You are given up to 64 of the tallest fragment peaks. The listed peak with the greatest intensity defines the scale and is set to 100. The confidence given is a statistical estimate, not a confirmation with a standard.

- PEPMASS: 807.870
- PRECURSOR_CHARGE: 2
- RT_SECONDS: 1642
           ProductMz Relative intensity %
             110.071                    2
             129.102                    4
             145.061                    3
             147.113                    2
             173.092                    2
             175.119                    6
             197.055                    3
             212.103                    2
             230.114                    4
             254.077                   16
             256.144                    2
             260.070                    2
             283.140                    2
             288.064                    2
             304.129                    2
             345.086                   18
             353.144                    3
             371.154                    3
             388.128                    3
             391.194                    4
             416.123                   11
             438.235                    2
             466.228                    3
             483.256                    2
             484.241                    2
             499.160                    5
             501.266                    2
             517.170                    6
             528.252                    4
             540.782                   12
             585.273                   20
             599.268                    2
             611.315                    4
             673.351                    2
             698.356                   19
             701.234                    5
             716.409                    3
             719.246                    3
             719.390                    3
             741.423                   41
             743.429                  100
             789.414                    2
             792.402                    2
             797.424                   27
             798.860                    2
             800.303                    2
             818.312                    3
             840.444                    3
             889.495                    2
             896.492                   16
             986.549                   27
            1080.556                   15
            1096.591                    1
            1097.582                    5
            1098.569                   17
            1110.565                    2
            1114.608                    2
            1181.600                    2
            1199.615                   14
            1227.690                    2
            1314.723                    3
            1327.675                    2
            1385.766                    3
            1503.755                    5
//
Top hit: [Formyl]-DC[Carbamidomethyl]GATWVVLGHSER
Certainty: 50%
Close rivals: DC[Carbamidomethyl]GAT[Formyl]WVVLGHSER, 25%
Peaks accounted for, assuming the first: [(110.071, "imm. H"), (175.119, "y(1)"), (212.103, "int. GAT-H2O"), (230.114, "int. GAT"), (391.194, "y(3)"), (528.252, "y(4)"), (585.273, "y(5)"), (698.356, "y(6)"), (701.234, "b(6)-H2O"), (719.246, "b(6)"), (797.424, "y(7)"), (798.860, "precursor-H2O++"), (800.303, "b(7)-H2O"), (818.312, "b(7)"), (896.492, "y(8)")]

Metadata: Sample: Homo sapiens. Conditions of this sample: material: right atrium biopsy; clinical group: mitral valve regurgitation; fraction: 1. Protease for the digest: trypsin. Mass spectrometer: Q Exactive. Fragmentation method: HCD.